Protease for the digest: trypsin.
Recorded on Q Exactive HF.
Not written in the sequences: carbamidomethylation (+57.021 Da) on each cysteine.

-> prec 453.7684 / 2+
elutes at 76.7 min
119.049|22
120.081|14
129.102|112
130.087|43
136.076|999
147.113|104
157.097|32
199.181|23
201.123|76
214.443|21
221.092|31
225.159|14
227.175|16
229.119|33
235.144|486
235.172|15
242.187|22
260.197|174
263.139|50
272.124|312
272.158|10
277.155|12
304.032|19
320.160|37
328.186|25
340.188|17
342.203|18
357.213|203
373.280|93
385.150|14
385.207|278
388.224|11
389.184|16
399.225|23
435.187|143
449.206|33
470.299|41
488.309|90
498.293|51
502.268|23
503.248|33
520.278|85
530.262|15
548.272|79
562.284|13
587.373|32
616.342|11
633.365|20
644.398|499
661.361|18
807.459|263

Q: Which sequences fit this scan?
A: VYGVDIIK
Est. probability: 99%
Next best: n/a

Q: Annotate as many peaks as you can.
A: 129.102 -> y1-H2O | 130.087 -> y1-NH3 | 136.076 -> immonium Y | 147.113 -> y1 | 157.097 -> int GV | 199.181 -> int II-CO | 201.123 -> int DI-CO | 221.092 -> int YG | 227.175 -> int II | 229.119 -> int DI | 235.144 -> a2 | 242.187 -> y2-H2O | 260.197 -> y2 | 263.139 -> b2 | 272.124 -> int GVD | 320.160 -> b3 | 328.186 -> int VDI | 342.203 -> int DII | 373.280 -> y3 | 385.207 -> int GVDI | 435.187 -> int YGVD | 470.299 -> y4-H2O | 488.309 -> y4 | 587.373 -> y5 | 644.398 -> y6 | 807.459 -> y7